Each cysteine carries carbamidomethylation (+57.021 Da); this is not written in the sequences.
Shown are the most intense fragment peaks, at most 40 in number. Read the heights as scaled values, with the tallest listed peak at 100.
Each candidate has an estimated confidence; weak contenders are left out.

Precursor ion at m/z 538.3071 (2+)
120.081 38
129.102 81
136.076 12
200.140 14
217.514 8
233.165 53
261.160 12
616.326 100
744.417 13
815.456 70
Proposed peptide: FIAKPCALR
Estimated confidence: 90%
Modifications: only the fixed ones | Formula: C49H82N14O11S | Theoretical neutral mass: 1074.6008 Da | Mass error: -1.1 ppm | Share of listed intensity explained: 75% | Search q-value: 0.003 | Species: Mus musculus | Observed mass: 1074.600 Da
Assigned peaks: 120.08: Imm-F; 200.14: internal AK; 233.17: a2; 261.16: b2; 616.33: y5; 744.42: y6; 815.46: y7

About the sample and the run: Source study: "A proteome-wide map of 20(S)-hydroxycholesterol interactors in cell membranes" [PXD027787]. organism=Mus musculus. Sample details: strain: NIH3T3; material: cell lysate; extract: biotinylated 20(S)-hydroxycholesterol probe pulldown. Digestion was done with trypsin. Acquired with HCD fragmentation.